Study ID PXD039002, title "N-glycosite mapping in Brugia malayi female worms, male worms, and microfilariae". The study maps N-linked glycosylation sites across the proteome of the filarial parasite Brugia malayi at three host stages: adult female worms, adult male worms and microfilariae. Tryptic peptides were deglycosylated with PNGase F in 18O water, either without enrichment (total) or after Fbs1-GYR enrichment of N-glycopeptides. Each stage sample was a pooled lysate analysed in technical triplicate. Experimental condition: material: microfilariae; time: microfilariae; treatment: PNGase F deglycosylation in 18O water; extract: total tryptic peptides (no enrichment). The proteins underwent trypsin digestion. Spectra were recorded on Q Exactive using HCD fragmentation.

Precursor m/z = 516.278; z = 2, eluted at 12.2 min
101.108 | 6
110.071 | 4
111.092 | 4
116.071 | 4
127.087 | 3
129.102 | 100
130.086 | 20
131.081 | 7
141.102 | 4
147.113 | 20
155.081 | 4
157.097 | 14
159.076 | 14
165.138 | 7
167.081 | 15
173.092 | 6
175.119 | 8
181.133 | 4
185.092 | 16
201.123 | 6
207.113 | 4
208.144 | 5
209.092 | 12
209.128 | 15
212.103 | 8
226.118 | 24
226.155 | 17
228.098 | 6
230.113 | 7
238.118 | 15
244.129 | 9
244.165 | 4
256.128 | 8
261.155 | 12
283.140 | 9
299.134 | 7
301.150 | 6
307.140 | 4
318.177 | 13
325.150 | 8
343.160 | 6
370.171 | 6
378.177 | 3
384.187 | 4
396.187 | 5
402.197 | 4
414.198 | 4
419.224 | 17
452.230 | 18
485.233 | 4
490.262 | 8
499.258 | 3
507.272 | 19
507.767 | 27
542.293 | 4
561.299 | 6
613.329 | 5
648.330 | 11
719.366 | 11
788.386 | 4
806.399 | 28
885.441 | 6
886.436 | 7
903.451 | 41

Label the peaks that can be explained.
* 147.113 = y1
* 261.155 = y2
* 318.177 = y3
* 419.224 = y4
* 490.262 = y5
* 561.299 = y6
* 648.330 = y7
* 719.366 = y8
* 806.399 = y9
* 903.451 = y10
* 452.230 = y10++
* 226.155 = b2
* 542.293 = b6
* 613.329 = b7
* 885.441 = b10
* 129.102 = y1-H2O
* 130.086 = y1-NH3
* 244.129 = y2-NH3
* 301.150 = y3-NH3
* 402.197 = y4-NH3
* 788.386 = y9-H2O
* 208.144 = b2-H2O
* 209.128 = b2-NH3
* 101.108 = a1
* 507.272 = p-H2O++
* 507.767 = p-NH3++
* 131.081 = int. SA-CO
* 155.081 = int. AT-H2O
* 157.097 = int. PS-CO
* 159.076 = int. SA
* 167.081 = int. PS-H2O
* 173.092 = int. AT
* 185.092 = int. PS
* 212.103 = int. ASA-H2O
* 230.113 = int. ASA
* 238.118 = int. PSA-H2O
* 256.128 = int. PSA
* 343.160 = int. PSAS
* 414.198 = int. PSASA
* 485.233 = int. PSASAA
* 886.436 = b10 M+1

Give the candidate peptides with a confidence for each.
KPSASAATGNK
Match probability: 0.99

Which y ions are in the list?
y1, y2, y3, y4, y5, y6, y7, y8, y9 and y10.

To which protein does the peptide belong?
2-oxoglutarate dehydrogenase, mitochondrial (bma-ogdh-1, A0A0H5S5J7), residues 991 to 1001.

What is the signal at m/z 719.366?
That's y8 at m/z 719.366, in other words the last 8 residues (ASAATGNK), charge 1+.